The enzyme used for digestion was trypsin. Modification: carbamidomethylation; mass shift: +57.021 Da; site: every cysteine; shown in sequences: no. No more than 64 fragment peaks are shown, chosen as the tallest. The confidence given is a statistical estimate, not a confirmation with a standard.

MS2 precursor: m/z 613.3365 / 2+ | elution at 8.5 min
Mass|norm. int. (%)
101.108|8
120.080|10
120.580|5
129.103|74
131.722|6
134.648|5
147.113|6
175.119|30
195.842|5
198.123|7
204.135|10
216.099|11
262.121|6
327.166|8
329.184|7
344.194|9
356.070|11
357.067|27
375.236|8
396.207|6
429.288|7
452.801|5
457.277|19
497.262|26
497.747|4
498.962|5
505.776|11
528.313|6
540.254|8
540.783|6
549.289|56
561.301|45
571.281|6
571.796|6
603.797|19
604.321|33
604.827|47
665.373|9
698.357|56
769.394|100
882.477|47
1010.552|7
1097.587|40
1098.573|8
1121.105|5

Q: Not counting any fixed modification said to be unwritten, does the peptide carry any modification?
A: No, there is none to report.

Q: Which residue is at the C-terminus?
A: Arginine, i.e. R.

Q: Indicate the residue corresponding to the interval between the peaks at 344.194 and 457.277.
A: The separation is 113.083, consistent with leucine or isoleucine (L/I) at residue mass 113.084.

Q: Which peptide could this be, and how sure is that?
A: KSQIAHGETVR (high, 99%)

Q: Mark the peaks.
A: 101.108 a1, 175.119 y1, 198.123 b2-H2O, 216.099 internal SQ, 327.166 b3-NH3, 329.184 internal SQI, 344.194 b3, 375.236 y3, 457.277 b4, 497.262 y9-NH3 2+, 505.776 y9 2+, 528.313 b5, 540.783 y10-NH3 2+, 549.289 y10 2+, 561.301 y5, 604.827 parent-NH3 2+, 665.373 b6, 698.357 y6, 769.394 y7, 882.477 y8, 1010.552 y9, 1097.587 y10

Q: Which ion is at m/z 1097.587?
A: It is y10 at m/z 1097.587: the last 10 residues (SQIAHGETVR), charge 1+.